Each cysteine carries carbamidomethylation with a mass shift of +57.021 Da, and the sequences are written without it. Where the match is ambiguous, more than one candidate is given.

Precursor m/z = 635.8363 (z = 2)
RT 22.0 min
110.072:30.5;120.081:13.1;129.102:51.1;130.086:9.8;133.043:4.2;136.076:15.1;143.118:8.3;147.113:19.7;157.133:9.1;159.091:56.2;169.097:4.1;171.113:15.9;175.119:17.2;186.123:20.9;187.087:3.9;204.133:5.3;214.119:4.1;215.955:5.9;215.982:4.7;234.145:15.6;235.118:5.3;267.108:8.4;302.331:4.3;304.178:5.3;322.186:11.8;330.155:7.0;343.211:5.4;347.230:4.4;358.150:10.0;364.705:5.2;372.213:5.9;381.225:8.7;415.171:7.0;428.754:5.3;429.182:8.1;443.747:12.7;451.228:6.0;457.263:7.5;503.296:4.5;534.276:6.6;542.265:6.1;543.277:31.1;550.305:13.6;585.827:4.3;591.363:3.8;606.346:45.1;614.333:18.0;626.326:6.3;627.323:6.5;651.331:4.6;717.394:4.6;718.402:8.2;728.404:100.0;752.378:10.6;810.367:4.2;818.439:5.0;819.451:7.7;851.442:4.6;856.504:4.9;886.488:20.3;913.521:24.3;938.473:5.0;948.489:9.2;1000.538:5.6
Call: (+43.01)-GAWGKPQGTVAR
Chance of being right: 80%
Could also be: none close
Explained peaks:
  175.12 y1
  503.30 y5
  728.40 y7
  364.71 y7 2+
  856.50 y8
  428.75 y8 2+
  913.52 y9
  457.26 y9 2+
  550.31 y10 2+
  585.83 y11 2+
  358.15 b3
  415.17 b4
  614.33 y6-NH3
  330.16 a3
  627.32 parent-NH3 2+
  159.09 imm. W

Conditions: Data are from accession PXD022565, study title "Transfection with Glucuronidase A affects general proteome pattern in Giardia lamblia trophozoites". Sample species: Giardia duodenalis assemblage B. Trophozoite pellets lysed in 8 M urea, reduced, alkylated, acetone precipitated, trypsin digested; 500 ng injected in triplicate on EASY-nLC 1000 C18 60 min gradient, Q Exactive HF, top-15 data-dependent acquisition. Conditions of this sample: strain: WBC6; material: trophozoites; genotype: wild type (untransfected); medium: modified TYI-S-33. Protein cleavage by trypsin. The peptide ions were fragmented by HCD; the mass spectrometer was Q Exactive HF.